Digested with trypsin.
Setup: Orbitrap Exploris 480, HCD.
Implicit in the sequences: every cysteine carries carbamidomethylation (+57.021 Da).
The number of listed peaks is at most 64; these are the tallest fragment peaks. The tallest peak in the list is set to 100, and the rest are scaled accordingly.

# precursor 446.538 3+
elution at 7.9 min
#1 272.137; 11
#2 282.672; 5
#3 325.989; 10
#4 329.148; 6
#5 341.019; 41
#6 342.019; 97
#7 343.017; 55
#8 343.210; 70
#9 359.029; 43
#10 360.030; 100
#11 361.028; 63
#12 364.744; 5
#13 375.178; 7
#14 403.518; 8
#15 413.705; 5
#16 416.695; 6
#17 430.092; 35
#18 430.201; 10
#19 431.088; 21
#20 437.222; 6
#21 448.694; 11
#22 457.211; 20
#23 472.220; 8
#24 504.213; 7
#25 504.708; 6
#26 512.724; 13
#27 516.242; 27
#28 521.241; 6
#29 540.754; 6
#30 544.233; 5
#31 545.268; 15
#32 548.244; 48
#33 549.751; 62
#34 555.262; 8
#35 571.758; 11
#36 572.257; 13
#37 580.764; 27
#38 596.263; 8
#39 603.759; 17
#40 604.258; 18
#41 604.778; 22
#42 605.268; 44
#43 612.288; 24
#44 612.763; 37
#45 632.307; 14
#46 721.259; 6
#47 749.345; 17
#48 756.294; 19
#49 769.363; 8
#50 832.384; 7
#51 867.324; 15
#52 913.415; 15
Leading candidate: IEAQM(+15.99)HGGGHER
Reliability: 99%
Formula: C53H84N20O19S
Calculated monoisotopic mass: 1336.5942 Da
Order taken from the database: G8-R12
Peak identities: 548.244 [y10^2+], 612.763 [y11^2+], 580.764 [y11-CH4SO^2+], 516.242 [y10-CH4SO^2+], 612.288 [y6], 604.258 [y11-NH3^2+], 749.345 [y7], 603.759 [y11-H2O^2+], 512.724 [y9^2+], 448.694 [y8^2+], 555.262 [y5], 504.213 [y9-NH3^2+], 375.178 [y7^2+], 832.384 [y8-CH4SO], 416.695 [y8-CH4SO^2+]